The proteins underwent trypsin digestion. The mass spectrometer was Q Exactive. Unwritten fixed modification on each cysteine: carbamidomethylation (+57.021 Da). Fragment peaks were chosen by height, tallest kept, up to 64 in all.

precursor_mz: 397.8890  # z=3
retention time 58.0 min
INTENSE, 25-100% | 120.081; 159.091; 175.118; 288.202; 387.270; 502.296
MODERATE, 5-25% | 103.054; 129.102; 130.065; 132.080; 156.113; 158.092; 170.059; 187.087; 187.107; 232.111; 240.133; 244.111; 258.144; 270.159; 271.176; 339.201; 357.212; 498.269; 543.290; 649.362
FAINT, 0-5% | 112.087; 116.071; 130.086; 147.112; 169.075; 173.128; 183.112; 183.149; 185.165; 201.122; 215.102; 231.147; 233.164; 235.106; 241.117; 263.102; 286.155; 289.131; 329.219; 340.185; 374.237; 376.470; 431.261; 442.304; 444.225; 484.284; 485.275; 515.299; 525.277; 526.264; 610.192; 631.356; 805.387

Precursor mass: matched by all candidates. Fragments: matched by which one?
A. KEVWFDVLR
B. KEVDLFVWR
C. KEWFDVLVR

Candidate A: KEVWFDVLR. Matching the b and y ions to the spectrum gives 9 for A, 3 for B and 5 for C.

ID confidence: 99%
Fragment annotation: 175.12 is y1, 288.20 is y2, 387.27 is y3, 502.30 is y4, 649.36 is y5, 258.14 is b2, 357.21 is b3, 543.29 is b4, 805.39 is b6, 158.09 is y1-17, 271.18 is y2-17, 484.28 is y4-18, 485.28 is y4-17, 631.36 is y5-18, 240.13 is b2-18, 241.12 is b2-17, 339.20 is b3-18, 340.19 is b3-17, 525.28 is b4-18, 526.26 is b4-17, 329.22 is a3, 515.30 is a4, 187.11 is int. DV-28, 215.10 is int. DV, 235.11 is int. FD-28, 263.10 is int. FD, 286.16 is int. VW, 112.09 is imm R-17, 120.08 is imm F, 159.09 is imm W